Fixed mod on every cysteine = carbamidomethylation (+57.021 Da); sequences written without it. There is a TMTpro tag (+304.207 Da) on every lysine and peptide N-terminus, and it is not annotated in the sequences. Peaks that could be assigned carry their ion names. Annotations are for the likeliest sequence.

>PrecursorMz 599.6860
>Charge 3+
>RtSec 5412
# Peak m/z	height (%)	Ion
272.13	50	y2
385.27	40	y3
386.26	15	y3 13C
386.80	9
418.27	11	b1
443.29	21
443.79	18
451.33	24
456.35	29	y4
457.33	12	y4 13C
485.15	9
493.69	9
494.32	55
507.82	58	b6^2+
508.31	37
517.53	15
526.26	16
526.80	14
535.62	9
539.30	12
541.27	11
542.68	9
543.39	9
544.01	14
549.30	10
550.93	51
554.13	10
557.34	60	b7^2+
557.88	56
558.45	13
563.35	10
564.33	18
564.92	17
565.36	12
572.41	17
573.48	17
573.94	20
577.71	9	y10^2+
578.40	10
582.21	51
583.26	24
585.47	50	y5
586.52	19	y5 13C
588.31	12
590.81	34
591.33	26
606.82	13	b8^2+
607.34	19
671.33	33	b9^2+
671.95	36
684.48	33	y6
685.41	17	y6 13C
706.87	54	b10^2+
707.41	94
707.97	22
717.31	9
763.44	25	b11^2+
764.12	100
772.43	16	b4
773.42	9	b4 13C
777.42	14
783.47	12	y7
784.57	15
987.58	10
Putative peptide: LPEQLEVVEALPR
Reliability: highly likely
Formula: C75[13C]7H138N18[15N]2O24
Calculated mass: 1796.0368 Da
Precursor mass error: -0.4 ppm
Explained intensity: 36%
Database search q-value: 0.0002
Observed mass: 1796.036 Da

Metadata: Source species: Streptomyces formicae. Sample conditions: material: whole-cell biomass; medium: SFM agar; time: 5 days growth. Proteins were digested with trypsin. Instrument used: Orbitrap Eclipse. Fragmentation used: CID. Low-resolution MS/MS; allow 0.5 m/z on fragment masses.